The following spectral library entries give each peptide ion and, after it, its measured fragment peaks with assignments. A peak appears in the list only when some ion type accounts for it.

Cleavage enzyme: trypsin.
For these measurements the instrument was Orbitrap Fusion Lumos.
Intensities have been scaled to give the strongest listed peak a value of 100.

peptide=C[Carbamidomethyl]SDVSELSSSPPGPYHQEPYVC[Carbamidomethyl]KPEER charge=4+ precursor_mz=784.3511
133.043;3 = a1
175.118;3 = y1
187.107;1 = int(VS)
201.122;1 = int(LS)
217.082;6 = int(SE)
220.075;4 = a2
248.069;5 = b2
252.132;1 = int(PPG)
289.131;1 = int(C[Carbamidomethyl]K)
304.160;4 = y2
330.167;2 = int(SEL)
345.086;5 = b3-H2O
363.096;17 = b3
431.174;1 = int(DVSE)
434.168;4 = a4
462.167;4 = b4
530.256;11 = y4
552.254;1 = int(PGPYH)
589.290;4 = y9^2
649.311;2 = int(PPGPYH)
655.279;1 = int(PYHQE)
658.351;2 = y5
660.229;3 = b6-H2O
678.238;3 = b6
777.363;2 = y12-H2O^2
791.333;1 = b7
818.377;11 = y6
916.432;2 = y14^2
917.442;6 = y7
944.926;6 = y15^2
1033.472;3 = y17-NH3^2
1080.505;3 = y8
1177.564;16 = y9
1306.603;2 = y10
1434.668;2 = y11
1571.729;4 = y12
1968.917;3 = y16-NH3
1985.910;44 = y16
2082.967;100 = y17
2257.023;6 = y19
2344.068;8 = y20
Confidence in the match: near certain

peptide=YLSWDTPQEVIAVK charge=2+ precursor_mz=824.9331
101.071;13 = imm Q
129.102;34 = y1-H2O
130.086;13 = y1-NH3
136.075;71 = imm Y
147.113;31 = y1
159.091;15 = imm W
201.123;35 = int(LS)
217.080;9 = int(DT)
226.118;18 = int(PQ)
229.118;8 = int(EV)
246.123;30 = int(SW-CO)
246.181;7 = y2
249.159;100 = a2
274.119;19 = int(SW)
277.153;33 = b2
302.112;7 = int(WD)
317.218;15 = y3
355.162;20 = int(PQE)
364.186;14 = b3
389.144;14 = int(SWD)
403.160;6 = int(WDT)
430.302;20 = y4
442.261;6 = y8^2
454.228;26 = int(PQEV)
490.190;6 = int(SWDT)
529.372;7 = y5
532.261;6 = b4-H2O
567.312;20 = int(PQEVI)
638.352;14 = int(PQEVIA)
883.523;62 = y8
984.575;26 = y9
1099.595;39 = y10
1285.663;13 = y11
1372.714;33 = y12
Confidence in the match: near certain

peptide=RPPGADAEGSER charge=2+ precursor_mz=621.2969
157.108;3 = y1-H2O
175.119;3 = y1
254.160;1 = b2
448.213;3 = y4
594.297;4 = b6
612.290;5 = precursor-H2O^2
648.293;5 = y6
794.379;2 = b8
891.381;1 = y9
988.430;5 = y10
1039.471;1 = a11
1067.468;3 = b11
1085.482;11 = y11
1241.585;100 = precursor
Confidence in the match: near certain